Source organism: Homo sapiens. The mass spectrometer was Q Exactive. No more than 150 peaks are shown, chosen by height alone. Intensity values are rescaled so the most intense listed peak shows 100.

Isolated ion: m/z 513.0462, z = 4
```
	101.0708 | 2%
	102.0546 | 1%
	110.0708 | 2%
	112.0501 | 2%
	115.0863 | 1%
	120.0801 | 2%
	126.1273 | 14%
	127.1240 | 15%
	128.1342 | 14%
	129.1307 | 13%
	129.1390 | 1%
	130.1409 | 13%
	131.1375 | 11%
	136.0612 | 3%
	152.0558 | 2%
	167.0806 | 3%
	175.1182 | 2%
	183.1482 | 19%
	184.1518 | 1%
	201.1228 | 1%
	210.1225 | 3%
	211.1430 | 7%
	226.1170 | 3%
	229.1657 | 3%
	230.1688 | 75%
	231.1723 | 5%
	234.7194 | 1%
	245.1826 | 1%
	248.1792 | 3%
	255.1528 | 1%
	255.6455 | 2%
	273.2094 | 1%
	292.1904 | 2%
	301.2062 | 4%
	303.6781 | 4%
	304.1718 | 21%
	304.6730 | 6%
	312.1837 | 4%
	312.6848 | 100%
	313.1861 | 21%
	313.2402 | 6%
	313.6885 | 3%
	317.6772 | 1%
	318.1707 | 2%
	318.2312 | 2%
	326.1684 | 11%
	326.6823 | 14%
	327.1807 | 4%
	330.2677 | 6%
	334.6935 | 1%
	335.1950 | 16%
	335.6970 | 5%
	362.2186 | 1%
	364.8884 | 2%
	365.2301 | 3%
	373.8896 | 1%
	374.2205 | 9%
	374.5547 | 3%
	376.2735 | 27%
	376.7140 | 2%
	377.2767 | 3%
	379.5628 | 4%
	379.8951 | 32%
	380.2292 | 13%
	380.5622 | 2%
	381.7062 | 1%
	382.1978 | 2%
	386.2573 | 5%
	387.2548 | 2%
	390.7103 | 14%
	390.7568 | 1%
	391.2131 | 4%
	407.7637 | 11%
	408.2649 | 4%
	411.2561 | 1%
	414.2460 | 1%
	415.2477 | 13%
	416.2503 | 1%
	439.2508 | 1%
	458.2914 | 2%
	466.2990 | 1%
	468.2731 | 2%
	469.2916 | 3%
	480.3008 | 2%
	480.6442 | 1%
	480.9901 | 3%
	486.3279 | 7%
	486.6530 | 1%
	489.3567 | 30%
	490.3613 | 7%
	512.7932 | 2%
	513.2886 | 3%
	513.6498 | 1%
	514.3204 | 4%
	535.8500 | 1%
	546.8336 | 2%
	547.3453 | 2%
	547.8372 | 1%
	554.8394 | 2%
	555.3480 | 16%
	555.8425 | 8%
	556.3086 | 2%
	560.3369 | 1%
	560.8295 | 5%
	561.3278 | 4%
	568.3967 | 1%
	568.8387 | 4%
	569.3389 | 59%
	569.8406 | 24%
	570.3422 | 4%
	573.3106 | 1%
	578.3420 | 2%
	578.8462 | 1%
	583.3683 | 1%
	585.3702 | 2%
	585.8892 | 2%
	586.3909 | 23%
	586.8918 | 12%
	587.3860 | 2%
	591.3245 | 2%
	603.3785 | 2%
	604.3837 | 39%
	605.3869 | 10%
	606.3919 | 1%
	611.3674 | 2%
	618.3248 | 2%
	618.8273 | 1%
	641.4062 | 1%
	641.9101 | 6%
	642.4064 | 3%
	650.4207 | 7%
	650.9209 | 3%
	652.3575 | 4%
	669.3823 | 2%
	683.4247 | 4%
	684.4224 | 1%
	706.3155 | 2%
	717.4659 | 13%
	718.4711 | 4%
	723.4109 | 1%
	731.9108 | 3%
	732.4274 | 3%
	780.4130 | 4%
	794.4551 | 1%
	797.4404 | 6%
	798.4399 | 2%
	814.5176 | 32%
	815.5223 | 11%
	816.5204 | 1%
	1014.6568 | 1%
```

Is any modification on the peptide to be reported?
Yes, it carries a TMT 6/10/11-plex tag on the N-terminus, phosphorylation on S4, a TMT 6/10/11-plex tag on K7 and a TMT 6/10/11-plex tag on K12.

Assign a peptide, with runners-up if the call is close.
(+229.16)-ANAS(+79.97)PQK(+229.16)PLDLK(+229.16)
How sure: firm

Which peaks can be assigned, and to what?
[(101.0708, "immonium Q"), (126.1273, "reporter ion"), (127.1240, "reporter ion"), (128.1342, "reporter ion"), (129.1307, "reporter ion"), (129.1390, "reporter ion"), (130.1409, "reporter ion"), (131.1375, "reporter ion"), (230.1688, "whole tag"), (231.1723, "whole tag iso1"), (245.1826, "y2 2+"), (273.2094, "a1"), (301.2062, "b1"), (326.1684, "int PLD"), (376.2735, "y1"), (377.2767, "y1 iso1"), (387.2548, "a2"), (407.7637, "y5 2+"), (408.2649, "y5 2+ iso1"), (415.2477, "b2"), (416.2503, "b2 iso1"), (439.2508, "int PLDL"), (458.2914, "a3"), (466.2990, "y8 3+"), (468.2731, "b3-H2O"), (489.3567, "y2"), (490.3613, "y2 iso1"), (568.3967, "int K(+229.16)PL"), (569.3389, "b7-H3PO4 2+"), (569.8406, "b7-H3PO4 2+ iso1"), (570.3422, "b7-H3PO4 2+ iso2"), (583.3683, "int PQK(+229.16)"), (586.3909, "y6 2+"), (586.8918, "y6 2+ iso1"), (587.3860, "y6 2+ iso2"), (604.3837, "y3"), (605.3869, "y3 iso1"), (606.3919, "y3 iso2"), (618.3248, "b7 2+"), (618.8273, "b7 2+ iso1"), (641.9101, "y7-NH3 2+"), (642.4064, "y7-NH3 2+ iso1"), (650.4207, "y7 2+"), (650.9209, "y7 2+ iso1"), (652.3575, "b5-H3PO4"), (683.4247, "int K(+229.16)PLD"), (684.4224, "int K(+229.16)PLD iso1"), (717.4659, "y4"), (718.4711, "y4 iso1"), (780.4130, "b6-H3PO4"), (814.5176, "y5"), (815.5223, "y5 iso1"), (816.5204, "y5 iso2")]

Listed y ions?
y1, y2, y3, y4, y5, y6, y7 and y8.

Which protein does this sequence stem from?
Nuclear receptor corepressor 2 (NCOR2, Q9Y618), residues 953 to 964.

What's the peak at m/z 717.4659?
What appears at m/z 717.4659 is y4, namely the last 4 residues (LDLK), charge 1+.

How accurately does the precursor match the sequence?
theoretical_mz=513.0483; error=-4.0 ppm.